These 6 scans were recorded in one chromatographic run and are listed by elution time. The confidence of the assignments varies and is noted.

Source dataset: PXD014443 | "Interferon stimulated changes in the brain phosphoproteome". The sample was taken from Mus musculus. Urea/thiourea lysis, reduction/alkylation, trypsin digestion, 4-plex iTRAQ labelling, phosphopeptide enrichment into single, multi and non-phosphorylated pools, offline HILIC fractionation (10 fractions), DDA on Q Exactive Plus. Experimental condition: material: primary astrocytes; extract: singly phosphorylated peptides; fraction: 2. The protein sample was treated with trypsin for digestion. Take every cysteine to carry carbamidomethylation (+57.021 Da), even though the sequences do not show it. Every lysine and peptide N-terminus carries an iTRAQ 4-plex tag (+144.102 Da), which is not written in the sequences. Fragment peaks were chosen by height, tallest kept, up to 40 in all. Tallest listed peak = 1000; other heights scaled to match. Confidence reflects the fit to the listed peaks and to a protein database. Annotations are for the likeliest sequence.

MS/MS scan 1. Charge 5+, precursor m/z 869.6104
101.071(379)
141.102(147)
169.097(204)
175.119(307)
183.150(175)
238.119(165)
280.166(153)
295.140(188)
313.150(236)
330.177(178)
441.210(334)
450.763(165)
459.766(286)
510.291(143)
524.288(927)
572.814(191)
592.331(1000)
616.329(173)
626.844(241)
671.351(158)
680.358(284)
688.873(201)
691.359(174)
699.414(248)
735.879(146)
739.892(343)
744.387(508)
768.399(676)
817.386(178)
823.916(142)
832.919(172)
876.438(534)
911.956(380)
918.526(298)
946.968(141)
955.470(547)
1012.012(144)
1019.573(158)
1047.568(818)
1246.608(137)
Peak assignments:
mz,ion
175.119,y1
699.414,y7
592.331,y12^2+
817.386,y16^2+
918.526,b6
459.766,b6^2+
1047.568,b7
524.288,b7^2+
572.814,b8^2+
616.329,b9^2+
680.358,b10^2+
744.387,b11^2+
626.844,y13-98^2+
691.359,y14-98^2+
739.892,y15-98^2+
768.399,y16-98^2+
832.919,y17-98^2+
876.438,y18-98^2+
911.956,y19-98^2+
955.470,y20-98^2+
1012.012,y21-98^2+
450.763,b6-18^2+
671.351,b10-18^2+
735.879,b11-17^2+
1019.573,a7
141.102,PA-28 internal
169.097,PA internal
295.140,PSQ-18 internal
313.150,PSQ internal
441.210,PSQQ internal
101.071,imm(Q)
Call: KANSTQEPSQQPASSGAS[Phospho]PLSASEGPES[Phospho]PGSSRPSVAGLR isolated at M+2
Estimated confidence: about even, 50%
Runners-up: KANSTQEPSQQPAS[Phospho]SGASPLSASEGPES[Phospho]PGSSRPSVAGLR isolated at M+2 (less likely, 15%); KANSTQEPSQQPASS[Phospho]GASPLSASEGPES[Phospho]PGSSRPSVAGLR isolated at M+2 (less likely, 15%)
Localization is not certain.

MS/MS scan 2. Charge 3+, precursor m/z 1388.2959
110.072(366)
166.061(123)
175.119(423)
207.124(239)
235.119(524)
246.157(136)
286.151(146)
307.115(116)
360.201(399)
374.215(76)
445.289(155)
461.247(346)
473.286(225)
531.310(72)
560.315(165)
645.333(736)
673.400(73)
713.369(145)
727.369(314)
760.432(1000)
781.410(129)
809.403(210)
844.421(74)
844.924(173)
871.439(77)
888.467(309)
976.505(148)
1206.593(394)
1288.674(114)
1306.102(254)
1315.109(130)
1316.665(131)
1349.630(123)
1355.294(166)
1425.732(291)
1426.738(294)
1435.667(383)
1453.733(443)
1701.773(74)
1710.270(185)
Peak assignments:
mz,ion
175.119,y1
374.215,y3
461.247,y4
560.315,y5
673.400,y6
760.432,y7
976.505,y9
1206.593,y11
1435.667,y13
246.157,b1
360.201,b3
473.286,b4
645.333,b6
888.467,b8
1316.665,b12
1453.733,b13
727.369,b13^2+
844.421,b15^2+
1306.102,b24^2+
286.151,y2-17
871.439,b8-17
445.289,a4
1288.674,a12
1425.732,a13
207.124,HP-28 internal
235.119,HP internal
110.072,imm(H)
844.924,b15^2+ isotope
1426.738,a13 isotope
Call: TGGIGDSRPPSFHPHASGGS[Phospho]QENLDNDTETDSLVSAQR isolated at M+2
Estimated confidence: less likely, 35%
Runners-up: TGGIGDSRPPSFHPHAS[Phospho]GGSQENLDNDTETDSLVSAQR isolated at M+2 (less likely, 30%); TGGIGDSRPPSFHPHAS[Phospho]GGSQEN[Deamidated]LDNDTETDSLVSAQR isolated at M+1 (less likely, 20%); TGGIGDSRPPSFHPHAS[Phospho]GGSQ[Deamidated]ENLDNDTETDSLVSAQR isolated at M+1 (less likely, 5%)

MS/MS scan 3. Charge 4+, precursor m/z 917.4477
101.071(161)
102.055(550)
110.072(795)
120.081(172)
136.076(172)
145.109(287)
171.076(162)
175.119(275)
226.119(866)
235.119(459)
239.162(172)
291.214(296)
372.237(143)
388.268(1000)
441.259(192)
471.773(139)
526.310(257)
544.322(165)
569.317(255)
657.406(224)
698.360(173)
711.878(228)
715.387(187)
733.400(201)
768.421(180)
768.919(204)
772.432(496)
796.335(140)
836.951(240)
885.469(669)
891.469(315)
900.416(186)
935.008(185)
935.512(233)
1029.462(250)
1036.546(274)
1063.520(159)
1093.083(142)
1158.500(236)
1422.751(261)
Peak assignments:
mz,ion
175.119,y1
891.469,y8
1063.520,y10
1422.751,y12
711.878,y12^2+
768.421,y13^2+
836.951,y14^2+
885.469,y15^2+
935.008,y16^2+
372.237,b2
796.335,b5
441.259,b3-98
569.317,b4-98
698.360,b5-98
900.416,b7-98
1029.462,b8-98
1158.500,b9-98
226.119,PQ internal
235.119,PH internal
101.071,imm(Q)
102.055,imm(E)
110.072,imm(H)
145.109,intact tag
768.919,y13^2+ isotope
935.512,y16^2+ isotope
Call: LNS[Phospho]QESDEEPQISDVPHISKGDMAAQITTR isolated at M+2
Estimated confidence: highly likely, 95%
Chemical formula: C144[13C]6H247N42[15N]2O58PS; Calculated mass: 3663.7331 Da; Order taken from the database: L1-N2, S3-E5, S6-D14, S19-K20, G21-D22, M23-T29

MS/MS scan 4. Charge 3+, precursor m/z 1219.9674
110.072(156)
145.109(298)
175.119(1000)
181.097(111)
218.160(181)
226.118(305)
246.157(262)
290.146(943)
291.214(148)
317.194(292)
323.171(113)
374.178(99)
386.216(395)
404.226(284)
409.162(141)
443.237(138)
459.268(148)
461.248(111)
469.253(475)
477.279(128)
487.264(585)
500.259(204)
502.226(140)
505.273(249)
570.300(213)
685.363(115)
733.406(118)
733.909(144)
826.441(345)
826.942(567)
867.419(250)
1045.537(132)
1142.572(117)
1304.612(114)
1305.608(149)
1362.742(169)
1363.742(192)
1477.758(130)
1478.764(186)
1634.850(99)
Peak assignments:
mz,ion
175.119,y1
290.146,y2
502.226,y4
733.406,y13^2+
826.441,y15^2+
1477.758,y28^2+
246.157,b1
317.194,b2
404.226,b3
505.273,b4
1634.850,y15-17
487.264,b4-18
685.363,b6-18
218.160,a1
477.279,a4
226.118,PQ internal
323.171,PPQ internal
145.109,intact tag
733.909,y13^2+ isotope
826.942,y15^2+ isotope
Call: TASTPTPPQTGGSLEPQPNGESPQVAVIIRPDDR isolated at M+1
Estimated confidence: about even, 55%
Runners-up: TASTPTPPQTGGSLEPQPN[Deamidated]GESPQVAVIIRPDDR (less likely, 35%)
The 1 Da shift has two readings: isotope or deamidation.

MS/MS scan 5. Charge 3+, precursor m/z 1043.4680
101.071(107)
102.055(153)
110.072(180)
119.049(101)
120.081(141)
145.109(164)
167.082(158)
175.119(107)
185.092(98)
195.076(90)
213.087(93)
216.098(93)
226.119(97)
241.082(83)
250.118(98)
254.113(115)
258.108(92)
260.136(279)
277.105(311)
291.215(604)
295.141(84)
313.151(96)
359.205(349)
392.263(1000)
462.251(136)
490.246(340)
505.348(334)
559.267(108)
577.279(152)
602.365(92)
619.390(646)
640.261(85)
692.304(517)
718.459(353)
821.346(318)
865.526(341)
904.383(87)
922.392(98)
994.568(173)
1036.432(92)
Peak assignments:
mz,ion
291.215,y1
392.263,y2
505.348,y3
619.390,y4
718.459,y5
865.526,y6
994.568,y7
260.136,b1
359.205,b2
490.246,b3
602.365,y4-17
559.267,b4-98
904.383,b7-98
462.251,a3
216.098,TN internal
258.108,QE internal
101.071,imm(Q)
102.055,imm(E)
120.081,imm(F)
145.109,intact tag
Call: DVMS[Phospho]DETNNEETESP[Oxidation]SQEFVNITK isolated at M+1
Estimated confidence: about even, 40%
Runners-up: DVM[Oxidation]S[Phospho]DETNNEETESPSQEFVNITK isolated at M+1 (less likely, 30%); DVM[Oxidation]SDET[Phospho]NNEETESPSQEFVNITK isolated at M+1 (less likely, 10%); DVM[Oxidation]SDETNNEETES[Phospho]PSQEFVNITK isolated at M+1 (less likely, 10%)
Localization is not certain.

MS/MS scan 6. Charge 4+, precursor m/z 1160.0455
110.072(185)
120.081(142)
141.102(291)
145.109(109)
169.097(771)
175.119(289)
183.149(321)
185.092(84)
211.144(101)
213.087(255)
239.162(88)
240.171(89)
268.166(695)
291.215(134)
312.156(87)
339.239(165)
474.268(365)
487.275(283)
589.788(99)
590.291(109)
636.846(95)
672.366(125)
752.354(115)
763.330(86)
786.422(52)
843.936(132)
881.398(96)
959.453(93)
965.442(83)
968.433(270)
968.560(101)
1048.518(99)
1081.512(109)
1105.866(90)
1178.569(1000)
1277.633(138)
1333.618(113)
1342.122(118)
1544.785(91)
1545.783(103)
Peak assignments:
mz,ion
175.119,y1
474.268,y4
752.354,y6
881.398,y7
968.433,y8
1081.512,y9
1178.569,y10
589.788,y10^2+
1277.633,y11
1544.785,y14
487.275,b3
636.846,b9^2+
672.366,b10^2+
786.422,b12^2+
843.936,b13^2+
1048.518,b18-98^2+
1342.122,b23-98^2+
141.102,PA-28 internal
169.097,PA internal
183.149,PL-28 internal
185.092,DP-28 internal
211.144,PL internal
213.087,DP internal
268.166,VPA internal
312.156,PDV internal
145.109,intact tag
590.291,y10^2+ isotope
1545.783,y14 isotope
Call: RADGKQEQAAVEDS[Phospho]GPGEIN[Deamidated]EDDPDVPAVVPLSEYDAVER isolated at M+1
Estimated confidence: about even, 55%
Runners-up: RADGKQEQAAVEDS[Phospho]GPGEINEDDPDVPAVVPLSEYDAVER isolated at M+2 (less likely, 35%)
The 1 Da shift has two readings: isotope or deamidation.